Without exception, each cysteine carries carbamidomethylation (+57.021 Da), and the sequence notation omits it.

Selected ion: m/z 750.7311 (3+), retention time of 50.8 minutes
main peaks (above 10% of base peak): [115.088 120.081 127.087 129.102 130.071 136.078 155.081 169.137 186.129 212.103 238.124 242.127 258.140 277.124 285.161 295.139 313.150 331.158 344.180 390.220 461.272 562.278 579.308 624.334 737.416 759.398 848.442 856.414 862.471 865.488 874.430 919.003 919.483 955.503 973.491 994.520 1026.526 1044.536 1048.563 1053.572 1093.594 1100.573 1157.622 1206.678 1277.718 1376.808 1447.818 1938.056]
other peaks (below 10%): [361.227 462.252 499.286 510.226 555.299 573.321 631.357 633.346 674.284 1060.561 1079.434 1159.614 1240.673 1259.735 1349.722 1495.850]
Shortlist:
1. GPGTTLEFAVALVEQLYGKEK (90%)
Molecular formula: C103H164N24O32
Calculated mass: 2249.1943 Da
Error: -10.2 ppm
Bonds covered: 15 of 20
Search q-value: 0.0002
Residues whose order the peaks leave open: G1-P2, E7-F8, G18-K21
Matched peaks:
y8: 994.520
y9: 1093.594
y11: 1277.718
y4: 461.272
y5: 624.334
y10: 1206.678
a2: 127.087
y6: 737.416
int. TLE: 344.180
y7: 865.488
y15 2+: 862.471
y7-NH3: 848.442
b11: 1044.536
b9-H2O: 856.414
b11-H2O: 1026.526
y13: 1447.818
b4-H2O: 295.139
b4: 313.150
y1-H2O: 129.102
b2: 155.081
b10-H2O: 955.503
b9: 874.430
b12: 1157.622
imm(F): 120.081
b10: 973.491
y19 2+: 1048.563
y17: 1938.056
b3: 212.103
imm(Y): 136.078
y2-H2O: 258.140
y16 2+: 919.003

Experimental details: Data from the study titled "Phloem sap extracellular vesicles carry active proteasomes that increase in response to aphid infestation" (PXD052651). The sample derives from Cucumis melo var. momordica. Sample conditions: material: phloem sap extracellular vesicles. Protease: trypsin. The instrument was TripleTOF 5600.